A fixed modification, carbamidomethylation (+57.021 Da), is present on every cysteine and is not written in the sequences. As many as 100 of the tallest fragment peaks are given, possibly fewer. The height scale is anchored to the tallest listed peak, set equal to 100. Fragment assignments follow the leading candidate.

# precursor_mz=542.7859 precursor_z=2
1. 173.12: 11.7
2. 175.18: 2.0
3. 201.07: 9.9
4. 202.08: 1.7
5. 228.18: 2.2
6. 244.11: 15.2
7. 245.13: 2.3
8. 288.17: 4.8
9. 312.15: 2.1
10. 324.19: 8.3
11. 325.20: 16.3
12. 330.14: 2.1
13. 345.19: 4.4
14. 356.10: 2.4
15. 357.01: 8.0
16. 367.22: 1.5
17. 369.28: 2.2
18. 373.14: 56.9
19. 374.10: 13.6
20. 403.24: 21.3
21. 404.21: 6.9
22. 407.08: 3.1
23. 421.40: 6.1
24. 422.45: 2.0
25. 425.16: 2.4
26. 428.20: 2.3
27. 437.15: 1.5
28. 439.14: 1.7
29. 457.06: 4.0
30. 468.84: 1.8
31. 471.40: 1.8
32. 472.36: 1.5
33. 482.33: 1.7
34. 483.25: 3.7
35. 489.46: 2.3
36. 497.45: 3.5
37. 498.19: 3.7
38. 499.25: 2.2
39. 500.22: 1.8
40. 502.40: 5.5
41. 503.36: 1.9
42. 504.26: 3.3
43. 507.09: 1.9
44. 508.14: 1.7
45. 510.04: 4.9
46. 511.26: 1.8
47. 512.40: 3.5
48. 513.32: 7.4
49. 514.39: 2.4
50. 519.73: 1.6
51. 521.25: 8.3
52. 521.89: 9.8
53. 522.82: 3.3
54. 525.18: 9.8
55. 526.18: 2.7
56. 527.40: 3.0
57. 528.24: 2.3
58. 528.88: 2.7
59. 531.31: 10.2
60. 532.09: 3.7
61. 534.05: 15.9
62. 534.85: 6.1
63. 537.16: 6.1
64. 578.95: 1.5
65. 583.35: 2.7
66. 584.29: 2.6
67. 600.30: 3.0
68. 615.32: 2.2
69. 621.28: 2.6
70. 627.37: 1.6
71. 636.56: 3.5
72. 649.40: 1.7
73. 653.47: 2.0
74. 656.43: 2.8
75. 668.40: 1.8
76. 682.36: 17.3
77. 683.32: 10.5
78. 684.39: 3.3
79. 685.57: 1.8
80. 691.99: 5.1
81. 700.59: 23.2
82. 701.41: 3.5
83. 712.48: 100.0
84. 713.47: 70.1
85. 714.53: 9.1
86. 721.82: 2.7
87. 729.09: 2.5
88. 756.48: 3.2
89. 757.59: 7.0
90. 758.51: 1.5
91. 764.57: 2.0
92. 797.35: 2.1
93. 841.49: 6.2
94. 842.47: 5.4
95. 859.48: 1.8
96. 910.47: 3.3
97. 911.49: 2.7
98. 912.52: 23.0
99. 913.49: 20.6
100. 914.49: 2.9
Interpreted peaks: y1 +R at 175.18; y2 +I at 288.17; y3 +D at 403.24; y4 +V at 502.40; y5 +L at 615.32; y6 +P at 712.48; y6++ at 357.01; y7 +E at 841.49; y8 +A at 912.52; b1 +(+43.01)-E at 173.12; b2 +A at 244.11; b3 +E at 373.14; b5 +PL at 583.35; b6 +V at 682.36; b7 +D at 797.35; b8 +I at 910.47; a3 at 345.19; prec-H2O++ at 534.05; b3 13C at 374.10; y3 13C at 404.21; y4 13C at 503.36
Candidates, best first:
  (+43.01)-EAEPLVDIR - 90%
Chemical formula: C46H77N13O17 | Protein's organism: Homo sapiens | Order taken from the database: none

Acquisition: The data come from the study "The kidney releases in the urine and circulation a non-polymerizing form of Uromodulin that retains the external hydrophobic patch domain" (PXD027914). Species sampled: Homo sapiens. Experimental condition: method: Orbitrap Fusion Lumos, trypsin digest, CID. The protein sample was treated with trypsin for digestion. Fragmentation mode: CID. Fragment tolerance: 0.5 m/z.